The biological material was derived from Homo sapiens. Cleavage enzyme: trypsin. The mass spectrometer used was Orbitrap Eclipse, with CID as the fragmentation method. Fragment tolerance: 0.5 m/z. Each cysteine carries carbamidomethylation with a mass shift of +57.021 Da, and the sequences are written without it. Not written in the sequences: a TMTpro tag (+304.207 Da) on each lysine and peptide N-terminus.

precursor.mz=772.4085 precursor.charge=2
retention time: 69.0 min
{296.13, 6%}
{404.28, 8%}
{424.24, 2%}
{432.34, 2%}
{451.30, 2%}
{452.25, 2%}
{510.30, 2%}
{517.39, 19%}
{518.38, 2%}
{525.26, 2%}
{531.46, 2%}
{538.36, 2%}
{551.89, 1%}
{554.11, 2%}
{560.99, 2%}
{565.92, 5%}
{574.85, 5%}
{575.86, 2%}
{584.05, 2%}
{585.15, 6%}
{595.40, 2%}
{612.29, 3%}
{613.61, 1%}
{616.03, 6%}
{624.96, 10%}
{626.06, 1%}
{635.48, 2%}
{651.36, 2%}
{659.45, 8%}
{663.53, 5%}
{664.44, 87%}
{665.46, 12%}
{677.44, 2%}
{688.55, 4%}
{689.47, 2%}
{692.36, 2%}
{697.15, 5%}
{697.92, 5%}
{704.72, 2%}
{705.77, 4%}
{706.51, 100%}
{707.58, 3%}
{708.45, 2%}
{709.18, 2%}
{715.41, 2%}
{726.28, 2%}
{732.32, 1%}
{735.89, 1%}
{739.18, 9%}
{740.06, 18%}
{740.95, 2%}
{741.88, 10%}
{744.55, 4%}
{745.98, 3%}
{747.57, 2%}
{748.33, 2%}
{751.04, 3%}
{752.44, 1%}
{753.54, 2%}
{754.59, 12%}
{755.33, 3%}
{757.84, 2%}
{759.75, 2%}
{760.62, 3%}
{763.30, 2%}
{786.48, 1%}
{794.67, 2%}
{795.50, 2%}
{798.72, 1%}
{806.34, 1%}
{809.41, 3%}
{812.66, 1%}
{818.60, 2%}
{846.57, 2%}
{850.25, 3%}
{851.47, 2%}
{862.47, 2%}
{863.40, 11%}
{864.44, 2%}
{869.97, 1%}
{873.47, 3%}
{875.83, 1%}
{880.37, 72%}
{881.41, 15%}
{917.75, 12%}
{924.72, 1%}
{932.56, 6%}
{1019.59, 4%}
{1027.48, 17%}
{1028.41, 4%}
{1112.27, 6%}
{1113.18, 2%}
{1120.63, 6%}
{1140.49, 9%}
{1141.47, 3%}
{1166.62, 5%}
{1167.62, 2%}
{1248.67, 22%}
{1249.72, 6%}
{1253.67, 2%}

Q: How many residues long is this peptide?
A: It has 11 residues.

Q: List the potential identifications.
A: VLFPGNSTQYN, 99%

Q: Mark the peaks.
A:
y(2) 296.13
b(1) 404.28
b(2) 517.39
b(2) 13C 518.38
y(5) 612.29
b(3) 664.44
b(3) 13C 665.46
y(6)-17 709.18
y(6) 726.28
y(8)-18 862.47
y(8)-17 863.40
y(8)-17 13C 864.44
y(8) 880.37
y(8) 13C 881.41
b(6) 932.56
b(7) 1019.59
y(9) 1027.48
y(9) 13C 1028.41
b(8) 1120.63
y(10) 1140.49
y(10) 13C 1141.47
b(9) 1248.67
b(9) 13C 1249.72

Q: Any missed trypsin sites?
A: It has none.

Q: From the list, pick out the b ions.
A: b1, b2, b3, b6, b7, b8 and b9.